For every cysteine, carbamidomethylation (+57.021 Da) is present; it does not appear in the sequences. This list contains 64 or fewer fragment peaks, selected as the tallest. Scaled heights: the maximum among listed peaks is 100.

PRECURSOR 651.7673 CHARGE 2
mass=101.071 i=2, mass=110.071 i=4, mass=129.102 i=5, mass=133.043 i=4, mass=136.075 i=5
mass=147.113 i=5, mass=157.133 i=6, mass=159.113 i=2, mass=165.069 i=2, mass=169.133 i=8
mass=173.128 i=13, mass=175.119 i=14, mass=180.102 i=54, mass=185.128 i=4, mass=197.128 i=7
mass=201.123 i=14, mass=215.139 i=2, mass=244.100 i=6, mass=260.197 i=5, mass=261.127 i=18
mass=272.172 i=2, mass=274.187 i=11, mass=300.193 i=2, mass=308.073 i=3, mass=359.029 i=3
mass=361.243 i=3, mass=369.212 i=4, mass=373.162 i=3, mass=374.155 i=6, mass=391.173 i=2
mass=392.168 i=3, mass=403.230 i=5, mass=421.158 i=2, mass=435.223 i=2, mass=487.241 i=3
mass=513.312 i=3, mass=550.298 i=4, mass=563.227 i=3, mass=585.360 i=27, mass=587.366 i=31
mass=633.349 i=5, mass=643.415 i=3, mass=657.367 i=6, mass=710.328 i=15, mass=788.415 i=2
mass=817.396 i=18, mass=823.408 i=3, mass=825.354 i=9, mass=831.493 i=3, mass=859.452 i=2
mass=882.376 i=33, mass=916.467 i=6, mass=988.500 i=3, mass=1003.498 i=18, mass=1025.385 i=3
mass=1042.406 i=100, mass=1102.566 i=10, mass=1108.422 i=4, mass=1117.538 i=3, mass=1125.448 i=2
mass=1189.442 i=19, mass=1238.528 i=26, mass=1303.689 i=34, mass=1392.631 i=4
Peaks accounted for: 175.119 (y1), 274.187 (y2), 403.230 (y3), 550.298 (y4), 710.328 (y5), 825.354 (y6), 882.376 (y7), 1042.406 (y8), 1189.442 (y9), 261.127 (b2), 421.158 (b3), 1025.385 (y8-NH3), 1125.448 (y9-CH4SO), 197.128 (b2-CH4SO), 133.043 (imm C(cam))
ID: LM(+15.99)CGDCFEVR, 99%
Elemental formula: C52H83N15O18S3
Mass error: -0.2 ppm
Intensity explained: 39%
Bonds covered: 9 of 9
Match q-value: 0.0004
Precursor neutral mass: 1301.520 Da

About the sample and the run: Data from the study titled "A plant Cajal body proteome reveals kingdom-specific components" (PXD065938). The analysed material came from Nicotiana benthamiana. The study isolates plant Cajal bodies from Nicotiana benthamiana leaves by fluorescence-activated nuclei and particle sorting of coilin-GFP-labelled particles and profiles them by label-free proteomics against nuclear input and negative-control samples. TurboID proximity labelling with Cajal body proteins as baits, against free TurboID, complements the isolated proteome. The deposited runs are search-engine peak list partitions, each pooling spectra from all samples of one experiment. Conditions of this sample: material: leaf nuclear fractions and isolated Cajal bodies; extract: fluorescence-activated sorted nuclei and particles, crosslink reversed; method: label-free, Orbitrap Exploris 480, top20 HCD; pooled peak list. Peptides were produced with trypsin as the protease. Where isotope peaks gave a fragment's charge, it was converted to its singly charged m/z.